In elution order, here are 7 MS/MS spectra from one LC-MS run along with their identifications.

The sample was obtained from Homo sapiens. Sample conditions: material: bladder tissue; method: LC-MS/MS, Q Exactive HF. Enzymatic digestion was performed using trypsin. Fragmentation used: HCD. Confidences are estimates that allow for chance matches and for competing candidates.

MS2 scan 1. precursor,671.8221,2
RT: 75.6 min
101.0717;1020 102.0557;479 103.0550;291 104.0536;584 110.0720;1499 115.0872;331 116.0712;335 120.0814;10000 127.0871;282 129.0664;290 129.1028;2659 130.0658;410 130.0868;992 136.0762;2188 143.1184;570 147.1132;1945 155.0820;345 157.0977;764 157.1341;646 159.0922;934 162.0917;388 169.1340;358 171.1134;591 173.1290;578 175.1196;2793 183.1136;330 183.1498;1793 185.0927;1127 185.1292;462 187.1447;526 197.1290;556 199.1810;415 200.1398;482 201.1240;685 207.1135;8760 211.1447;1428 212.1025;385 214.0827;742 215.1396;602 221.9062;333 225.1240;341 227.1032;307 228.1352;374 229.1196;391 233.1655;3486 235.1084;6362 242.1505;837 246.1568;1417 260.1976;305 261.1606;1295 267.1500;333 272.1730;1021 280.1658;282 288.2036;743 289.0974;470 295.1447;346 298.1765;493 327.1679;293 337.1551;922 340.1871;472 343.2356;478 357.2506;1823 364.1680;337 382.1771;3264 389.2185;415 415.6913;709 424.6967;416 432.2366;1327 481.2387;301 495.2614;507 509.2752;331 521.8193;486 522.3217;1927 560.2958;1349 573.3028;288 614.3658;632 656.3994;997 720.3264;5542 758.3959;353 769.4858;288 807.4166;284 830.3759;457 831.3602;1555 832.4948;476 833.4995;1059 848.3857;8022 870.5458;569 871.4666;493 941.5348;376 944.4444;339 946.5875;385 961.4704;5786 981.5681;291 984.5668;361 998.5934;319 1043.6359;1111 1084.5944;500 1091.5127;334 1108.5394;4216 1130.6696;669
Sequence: SFFLQC(cam)QWAR (almost certain, 99%)
Calculated monoisotopic mass: 1341.6288 Da
Share of listed intensity explained: 60%
Bond coverage: 8 of 9
Assigned peaks:
immonium F	120.0814
a2	207.1135
y6	848.3857
b2	235.1084
y7	961.4704
y5	720.3264
y8	1108.5394
int. FL-CO	233.1655
b3	382.1771
y1	175.1196
y6-NH3	831.3602
y2	246.1568
y4	560.2958
y3	432.2366
int. FL	261.1606
immonium Q	101.0717
immonium W	159.0922
int. LQ	242.1505
b4	495.2614
int. QC(cam)	289.0974
y6²⁺	424.6967
int. FLQ	389.2185
int. FF	295.1447
y7-NH3	944.4444
b3-H2O	364.1680
y8-NH3	1091.5127
int. FF-CO	267.1500
y7²⁺	481.2387

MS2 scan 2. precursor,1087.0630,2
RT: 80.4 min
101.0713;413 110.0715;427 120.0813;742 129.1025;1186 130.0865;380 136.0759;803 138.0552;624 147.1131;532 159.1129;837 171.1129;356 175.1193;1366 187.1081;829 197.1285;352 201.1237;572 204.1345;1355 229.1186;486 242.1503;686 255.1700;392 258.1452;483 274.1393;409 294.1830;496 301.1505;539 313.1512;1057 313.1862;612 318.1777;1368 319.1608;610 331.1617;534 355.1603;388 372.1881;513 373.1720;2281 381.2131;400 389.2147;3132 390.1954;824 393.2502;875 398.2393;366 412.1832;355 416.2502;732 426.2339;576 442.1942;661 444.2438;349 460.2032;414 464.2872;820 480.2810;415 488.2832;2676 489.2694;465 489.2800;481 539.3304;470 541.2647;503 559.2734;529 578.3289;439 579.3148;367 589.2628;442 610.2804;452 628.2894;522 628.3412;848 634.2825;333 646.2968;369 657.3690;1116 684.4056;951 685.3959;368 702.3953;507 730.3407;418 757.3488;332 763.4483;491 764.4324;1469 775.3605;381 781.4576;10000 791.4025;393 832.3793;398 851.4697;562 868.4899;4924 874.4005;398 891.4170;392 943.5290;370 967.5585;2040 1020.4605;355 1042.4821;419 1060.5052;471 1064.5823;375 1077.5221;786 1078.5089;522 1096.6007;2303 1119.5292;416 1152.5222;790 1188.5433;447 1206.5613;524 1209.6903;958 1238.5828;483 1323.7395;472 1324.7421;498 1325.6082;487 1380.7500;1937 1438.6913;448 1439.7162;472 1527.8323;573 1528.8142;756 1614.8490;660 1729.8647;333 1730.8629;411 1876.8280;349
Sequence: SVSGLDSFGNLEVSPPVVANGK (almost certain, 99%)
Calculated monoisotopic mass: 2172.1063 Da
Share of listed intensity explained: 69%
Bond coverage: 18 of 21
Assigned peaks:
y8	781.4576
y9	868.4899
y4	389.2147
y5	488.2832
y11	1096.6007
int. SGLD	373.1720
y10	967.5585
y14	1380.7500
y8-NH3	764.4324
y3	318.1777
y2	204.1345
y1-H2O	129.1025
b4-H2O	313.1512
y12	1209.6903
y7	684.4056
int. PPVV	393.2502
a2	159.1129
b2	187.1081
int. PPVVA	464.2872
b11	1077.5221
immonium F	120.0813
a5	416.2502
y16	1614.8490
b5-H2O	426.2339
int. LD-CO	201.1237
y9-NH3	851.4697
y3-NH3	301.1505
b4	331.1617
y1	147.1131
b6	559.2734
b12	1206.5613
b7-H2O	628.2894
y4-NH3	372.1881
b6-H2O	541.2647
y13 M+1	1324.7421
int. PPV	294.1830
int. LD	229.1186
int. SGL	258.1452
y13	1323.7395
b11-NH3	1060.5052
int. PPVVAN	578.3289
y17 M+1	1730.8629
b3	274.1393
int. VSPP	381.2131
b9-H2O	832.3793
b8-H2O	775.3605
y1-NH3	130.0865
int. GL	171.1129
int. PV	197.1285
b5	444.2438
y17	1729.8647

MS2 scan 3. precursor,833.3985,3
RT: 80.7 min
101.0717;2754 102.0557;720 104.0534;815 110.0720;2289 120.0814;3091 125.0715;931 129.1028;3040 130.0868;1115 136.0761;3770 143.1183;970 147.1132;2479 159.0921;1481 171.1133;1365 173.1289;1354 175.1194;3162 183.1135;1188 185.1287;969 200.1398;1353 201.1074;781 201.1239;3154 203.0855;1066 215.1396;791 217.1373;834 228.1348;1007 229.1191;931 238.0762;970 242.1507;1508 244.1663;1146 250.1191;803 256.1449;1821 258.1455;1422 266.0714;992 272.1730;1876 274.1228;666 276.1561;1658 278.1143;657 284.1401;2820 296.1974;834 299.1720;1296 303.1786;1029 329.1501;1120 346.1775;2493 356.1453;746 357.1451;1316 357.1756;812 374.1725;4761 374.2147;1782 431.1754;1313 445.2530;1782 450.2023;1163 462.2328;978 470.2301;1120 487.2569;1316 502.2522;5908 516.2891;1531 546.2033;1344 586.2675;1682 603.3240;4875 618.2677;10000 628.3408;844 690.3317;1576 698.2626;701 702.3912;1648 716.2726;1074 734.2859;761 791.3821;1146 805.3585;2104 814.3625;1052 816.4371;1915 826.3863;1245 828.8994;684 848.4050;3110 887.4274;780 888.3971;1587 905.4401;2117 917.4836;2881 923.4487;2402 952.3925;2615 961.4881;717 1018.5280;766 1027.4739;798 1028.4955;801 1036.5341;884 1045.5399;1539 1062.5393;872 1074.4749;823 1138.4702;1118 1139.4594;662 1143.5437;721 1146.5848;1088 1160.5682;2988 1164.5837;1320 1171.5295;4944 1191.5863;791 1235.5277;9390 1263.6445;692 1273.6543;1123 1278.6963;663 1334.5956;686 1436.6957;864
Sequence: LSLGTGSSYGLQVPWM(ox)DSTPEEK (almost certain, 99%)
Calculated monoisotopic mass: 2497.1683 Da
Share of listed intensity explained: 49%
Bond coverage: 12 of 22
Assigned peaks:
y10²⁺	618.2677
y10	1235.5277
y4	502.2522
y10-CH4SO	1171.5295
immonium Y	136.0761
b2	201.1239
y1-H2O	129.1028
immonium Q	101.0717
y8	952.3925
y1	147.1132
b10	923.4487
b10-H2O	905.4401
y7	805.3585
y5-NH3	586.2675
y2	276.1561
y8-CH4SO	888.3971
y6	690.3317
immonium W	159.0921
y2-H2O	258.1455
a2	173.1289
int. PWM(ox)D	546.2033
b12	1164.5837
int. PWM(ox)	431.1754
int. GLQ	299.1720
b2-H2O	183.1135
y9	1138.4702
y1-NH3	130.0868
b12-H2O	1146.5848
int. YGLQ	462.2328
b11	1036.5341
b3-H2O	296.1974
y9-CH4SO	1074.4749
immonium M	104.0534
b11-H2O	1018.5280
int. PWM(ox)DST	734.2859
int. PEE	356.1453
immonium E	102.0557
y11	1334.5956

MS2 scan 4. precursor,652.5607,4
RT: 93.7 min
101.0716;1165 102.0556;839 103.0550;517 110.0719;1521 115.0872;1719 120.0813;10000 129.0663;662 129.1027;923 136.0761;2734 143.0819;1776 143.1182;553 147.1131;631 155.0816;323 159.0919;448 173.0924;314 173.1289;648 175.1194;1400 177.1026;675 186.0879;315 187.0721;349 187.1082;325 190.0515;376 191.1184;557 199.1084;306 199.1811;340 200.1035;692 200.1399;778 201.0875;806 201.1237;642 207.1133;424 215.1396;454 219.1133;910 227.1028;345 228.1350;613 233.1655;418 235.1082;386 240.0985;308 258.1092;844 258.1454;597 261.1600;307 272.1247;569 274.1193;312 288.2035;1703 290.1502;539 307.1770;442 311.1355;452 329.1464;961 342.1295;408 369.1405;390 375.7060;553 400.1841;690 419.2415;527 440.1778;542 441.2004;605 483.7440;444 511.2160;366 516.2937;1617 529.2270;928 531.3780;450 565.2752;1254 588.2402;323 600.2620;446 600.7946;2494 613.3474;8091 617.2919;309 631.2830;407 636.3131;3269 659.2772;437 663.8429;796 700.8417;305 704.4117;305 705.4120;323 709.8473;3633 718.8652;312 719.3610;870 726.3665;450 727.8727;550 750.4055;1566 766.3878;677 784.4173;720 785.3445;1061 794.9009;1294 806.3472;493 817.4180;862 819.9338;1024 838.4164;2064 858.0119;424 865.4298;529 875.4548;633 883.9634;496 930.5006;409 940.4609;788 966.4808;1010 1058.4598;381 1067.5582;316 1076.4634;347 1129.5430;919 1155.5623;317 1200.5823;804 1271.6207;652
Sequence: AAEGAEAQGFSGLFAAYTDHPPPFR (almost certain, 99%)
Calculated monoisotopic mass: 2606.2190 Da
Share of listed intensity explained: 74%
Bond coverage: 22 of 24
Assigned peaks:
immonium F	120.0813
y5	613.3474
y12²⁺	709.8473
y11²⁺	636.3131
immonium Y	136.0761
y10²⁺	600.7946
y15²⁺	838.4164
b2	143.0819
a2	115.0872
y4	516.2937
y6	750.4055
immonium H	110.0719
y1	175.1194
y14²⁺	794.9009
y9²⁺	565.2752
immonium Q	101.0716
b9	785.3445
y8	966.4808
b4	329.1464
b6	529.2270
y9	1129.5430
int. FA	219.1133
int. AEG	258.1092
immonium E	102.0556
int. AE	201.0875
y10	1200.5823
y17²⁺	940.4609
int. AQ	200.1035
b5	400.1841
y13²⁺	766.3878
int. GA	129.0663
y11	1271.6207
int. SGL	258.1454
b3	272.1247
int. FA-CO	191.1184
y6²⁺	375.7060
int. FAA	290.1502
y7	865.4298
y3	419.2415
b4-H2O	311.1355
b7	600.2620
y8²⁺	483.7440
y5²⁺	307.1770
int. FS-CO	207.1133
int. LF-CO	233.1655
int. FS	235.1082
b12-H2O	1058.4598
b6-H2O	511.2160
int. EG	187.0721
b12	1076.4634
int. QG	186.0879
int. AE-CO	173.0924
int. AEG-H2O	240.0985
int. LF	261.1600
y12-H2O²⁺	700.8417

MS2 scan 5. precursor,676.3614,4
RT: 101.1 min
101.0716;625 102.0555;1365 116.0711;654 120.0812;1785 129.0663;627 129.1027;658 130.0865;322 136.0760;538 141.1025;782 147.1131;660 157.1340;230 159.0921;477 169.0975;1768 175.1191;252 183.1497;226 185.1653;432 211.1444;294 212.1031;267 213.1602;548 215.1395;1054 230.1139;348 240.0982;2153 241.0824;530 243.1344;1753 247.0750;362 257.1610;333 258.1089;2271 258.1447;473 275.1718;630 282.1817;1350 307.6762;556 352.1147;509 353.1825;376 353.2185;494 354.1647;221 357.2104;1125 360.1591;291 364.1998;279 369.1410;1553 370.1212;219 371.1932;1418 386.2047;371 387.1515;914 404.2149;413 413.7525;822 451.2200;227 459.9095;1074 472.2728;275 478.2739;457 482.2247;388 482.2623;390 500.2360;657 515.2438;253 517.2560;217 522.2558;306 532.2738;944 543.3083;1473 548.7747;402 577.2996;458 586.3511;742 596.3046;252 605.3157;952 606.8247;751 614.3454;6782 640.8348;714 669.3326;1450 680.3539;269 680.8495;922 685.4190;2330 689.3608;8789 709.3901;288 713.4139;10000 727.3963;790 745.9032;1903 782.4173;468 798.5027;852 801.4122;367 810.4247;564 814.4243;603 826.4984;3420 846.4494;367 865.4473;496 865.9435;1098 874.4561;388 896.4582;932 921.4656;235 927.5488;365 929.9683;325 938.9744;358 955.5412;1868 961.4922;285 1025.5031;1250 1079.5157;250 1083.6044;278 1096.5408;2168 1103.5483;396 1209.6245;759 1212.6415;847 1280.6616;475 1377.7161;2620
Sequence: RAMLAAVLEQELPALAENLHQEQK (almost certain, 99%)
Calculated monoisotopic mass: 2701.4221 Da
Share of listed intensity explained: 88%
Bond coverage: 20 of 23
Assigned peaks:
b7	713.4139
y12²⁺	689.3608
b6	614.3454
b8	826.4984
y12	1377.7161
a7	685.4190
int. EQ	258.1089
y9	1096.5408
int. EQ-H2O	240.0982
y13²⁺	745.9032
b9	955.5412
int. PA	169.0975
int. LE	243.1344
int. EQE-H2O	369.1410
b5	543.3083
y5	669.3326
int. LEQ	371.1932
immonium E	102.0555
int. LPA	282.1817
y8	1025.5031
b7²⁺	357.2104
y15-NH3²⁺	865.9435
y12³⁺	459.9095
int. LE-CO	215.1395
y10²⁺	605.3157
y4	532.2738
y7	896.4582
y12-NH3²⁺	680.8495
int. EQE	387.1515
a8	798.5027
b11	1212.6415
b8²⁺	413.7525
int. PA-CO	141.1025
y10	1209.6245
b11²⁺	606.8247
a6	586.3511
y11²⁺	640.8348
y1	147.1131
y1-H2O	129.1027
int. LEQE	500.2360
y2	275.1718
immonium Q	101.0716
y14²⁺	810.4247
b6²⁺	307.6762
int. VL	213.1602
y15-H2O²⁺	865.4473
int. PALA	353.2185
y11	1280.6616
y2-NH3	258.1447
y6	782.4173
b9²⁺	478.2739
int. VL-CO	185.1653
y3	404.2149
y9²⁺	548.7747
int. PALAE	482.2623
y15²⁺	874.4561
int. LEQ-H2O	353.1825
y3-H2O	386.2047
y14-H2O²⁺	801.4122
a9	927.5488
y16²⁺	938.9744
int. EQ-CO	230.1139
y2-H2O	257.1610
y16-H2O²⁺	929.9683
y1-NH3	130.0865
int. LP	211.1444
b10	1083.6044
b4	472.2728
y12-H2O²⁺	680.3539
y4-NH3	515.2438
y10-H2O²⁺	596.3046
y9-NH3	1079.5157
int. LP-CO	183.1497

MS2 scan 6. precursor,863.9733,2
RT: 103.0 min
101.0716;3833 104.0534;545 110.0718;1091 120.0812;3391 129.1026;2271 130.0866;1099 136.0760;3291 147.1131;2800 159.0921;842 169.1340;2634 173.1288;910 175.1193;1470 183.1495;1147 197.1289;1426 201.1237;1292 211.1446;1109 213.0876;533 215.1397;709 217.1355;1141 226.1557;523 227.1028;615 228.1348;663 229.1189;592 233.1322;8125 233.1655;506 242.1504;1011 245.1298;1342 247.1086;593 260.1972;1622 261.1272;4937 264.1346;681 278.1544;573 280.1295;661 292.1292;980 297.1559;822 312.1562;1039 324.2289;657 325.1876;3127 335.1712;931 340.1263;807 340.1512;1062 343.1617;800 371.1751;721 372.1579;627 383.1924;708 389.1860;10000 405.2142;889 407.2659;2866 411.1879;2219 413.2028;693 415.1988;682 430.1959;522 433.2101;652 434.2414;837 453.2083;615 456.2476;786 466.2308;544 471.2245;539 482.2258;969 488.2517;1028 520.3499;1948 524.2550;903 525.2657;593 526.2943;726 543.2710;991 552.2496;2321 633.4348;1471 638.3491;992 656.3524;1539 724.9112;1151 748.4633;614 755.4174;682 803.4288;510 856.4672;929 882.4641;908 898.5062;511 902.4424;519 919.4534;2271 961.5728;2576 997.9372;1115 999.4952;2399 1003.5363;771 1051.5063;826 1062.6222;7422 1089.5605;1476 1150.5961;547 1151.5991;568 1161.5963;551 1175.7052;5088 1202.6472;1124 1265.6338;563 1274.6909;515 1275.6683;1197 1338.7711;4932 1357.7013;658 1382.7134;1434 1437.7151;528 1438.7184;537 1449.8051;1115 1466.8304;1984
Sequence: M(ox)LQYLTVNDLLFLK (almost certain, 99%)
Calculated monoisotopic mass: 1725.9375 Da
Share of listed intensity explained: 63%
Bond coverage: 11 of 13
Assigned peaks:
b3	389.1860
a2	233.1322
y9	1062.6222
y10	1175.7052
b2	261.1272
y11	1338.7711
immonium Q	101.0716
immonium F	120.0812
immonium Y	136.0760
b3-CH4SO	325.1876
y3	407.2659
y1	147.1131
y8	961.5728
b4	552.2496
y1-H2O	129.1026
y12	1466.8304
y4	520.3499
y2	260.1972
y5	633.4348
b2-CH4SO	197.1289
int. TV	201.1237
y12-H2O²⁺	724.9112
y12-NH3	1449.8051
y1-NH3	130.0866
b4-CH4SO	488.2517
int. LQ	242.1504
int. QY	292.1292
int. TV-CO	173.1288
a4	524.2550
int. LQY	405.2142
int. NDL	343.1617
int. NDLL	456.2476
b3-H2O	371.1751
int. LT	215.1397
int. QY-CO	264.1346
b3-NH3	372.1579
y6	748.4633
int. DL	229.1189
immonium M	104.0534
int. TVND	430.1959
Probable co-eluting peptide: QPGPVTEVDGAVATDFFTVLSSGHR, 3+, precursor 863.10. Ions: y1 175.1193, y6 656.3524, y7 755.4174, y8 856.4672, y9 1003.5363, b11 1051.5063, y10 1150.5961, y11 1265.6338, y13 1437.7151

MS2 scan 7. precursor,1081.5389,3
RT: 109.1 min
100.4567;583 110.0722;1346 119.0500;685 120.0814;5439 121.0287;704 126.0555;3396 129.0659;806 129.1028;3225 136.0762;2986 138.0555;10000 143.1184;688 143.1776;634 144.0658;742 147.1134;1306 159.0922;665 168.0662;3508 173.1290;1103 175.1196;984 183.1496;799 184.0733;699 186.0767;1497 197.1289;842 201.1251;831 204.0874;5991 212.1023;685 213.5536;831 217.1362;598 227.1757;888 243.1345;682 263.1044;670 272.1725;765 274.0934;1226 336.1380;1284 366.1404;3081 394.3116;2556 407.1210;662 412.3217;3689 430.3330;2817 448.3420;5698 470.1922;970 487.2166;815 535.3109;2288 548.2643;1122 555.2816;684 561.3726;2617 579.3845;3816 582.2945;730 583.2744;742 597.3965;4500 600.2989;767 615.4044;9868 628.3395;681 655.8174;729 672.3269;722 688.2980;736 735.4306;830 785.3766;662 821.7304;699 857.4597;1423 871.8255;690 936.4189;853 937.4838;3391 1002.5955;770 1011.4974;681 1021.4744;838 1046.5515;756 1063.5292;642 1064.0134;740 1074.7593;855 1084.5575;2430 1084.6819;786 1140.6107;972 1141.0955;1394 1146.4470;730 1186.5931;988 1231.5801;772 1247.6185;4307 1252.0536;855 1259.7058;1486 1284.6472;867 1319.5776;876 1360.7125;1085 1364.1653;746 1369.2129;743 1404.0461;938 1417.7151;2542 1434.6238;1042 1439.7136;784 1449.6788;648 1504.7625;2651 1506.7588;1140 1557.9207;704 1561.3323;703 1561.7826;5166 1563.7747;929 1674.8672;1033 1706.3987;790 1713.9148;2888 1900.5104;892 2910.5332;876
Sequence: (carb)-VVEDRGVQRTDVGNLGSGIYFSDSLSTSIK (highly likely, 90%)
Calculated monoisotopic mass: 3241.6215 Da
Share of listed intensity explained: 23%
Bond coverage: 10 of 29
Assigned peaks:
immonium F	120.0814
y15	1561.7826
y11	1247.6185
y9	937.4838
y1-H2O	129.1028
immonium Y	136.0762
y14	1504.7625
y10	1084.5575
y5	535.3109
y1	147.1134
y12	1360.7125
y16	1674.8672
y7	735.4306
b27-H2O²⁺	1439.7136